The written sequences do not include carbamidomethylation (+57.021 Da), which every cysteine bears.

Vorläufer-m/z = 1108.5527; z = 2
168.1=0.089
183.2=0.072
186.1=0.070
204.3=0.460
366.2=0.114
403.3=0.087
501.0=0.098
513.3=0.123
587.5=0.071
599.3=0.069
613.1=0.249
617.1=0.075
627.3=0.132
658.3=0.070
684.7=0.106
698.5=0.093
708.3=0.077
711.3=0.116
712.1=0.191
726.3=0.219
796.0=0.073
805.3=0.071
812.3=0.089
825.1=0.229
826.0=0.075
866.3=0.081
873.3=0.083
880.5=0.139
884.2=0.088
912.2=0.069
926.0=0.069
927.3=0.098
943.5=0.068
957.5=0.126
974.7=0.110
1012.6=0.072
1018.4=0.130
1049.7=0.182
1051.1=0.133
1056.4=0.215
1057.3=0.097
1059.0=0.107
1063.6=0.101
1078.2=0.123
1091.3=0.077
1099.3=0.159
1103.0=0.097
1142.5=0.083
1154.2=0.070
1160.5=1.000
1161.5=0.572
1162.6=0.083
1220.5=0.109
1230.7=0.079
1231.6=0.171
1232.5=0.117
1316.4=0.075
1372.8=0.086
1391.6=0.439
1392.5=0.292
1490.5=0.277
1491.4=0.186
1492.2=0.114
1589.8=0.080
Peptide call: LPADTEVVCAPPTAYIDFAR[+10.0083] (confidence 90%)
Formula: C93[13C]6H152N20[15N]4O31S
Monoisotopic mass: 2215.0859 Da
Matched intensity: 44%
Order not shown by the fragments: L1-E6, P12-D17, F18-R20
Peak labels: 168.1 y1-NH3+, 183.2 a2+, 403.3 y3+, 599.3 a6+, 627.3 b6+, 708.3 b7-H2O+, 726.3 b7+, 957.5 a9+, 1056.4 b10+, 1057.3 b10+ iso1, 1063.6 y9+, 1099.3 precursor-H2O++, 1142.5 y10-H2O+, 1160.5 y10+, 1161.5 y10+ iso1, 1231.6 y11+, 1391.6 y12+, 1392.5 y12+ iso1, 1589.8 y14+

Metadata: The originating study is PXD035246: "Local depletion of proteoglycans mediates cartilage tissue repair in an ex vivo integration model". Source organism: Sus scrofa domesticus. Sample conditions: material: articular cartilage explant; medium: SILAC DMEM with 10% dialyzed FBS, heavy arginine and lysine. Cleaved with trypsin. Note that the data were acquired on Orbitrap Fusion Lumos with HCD fragmentation. Fragments were measured at unit resolution, so match them within 0.5 m/z.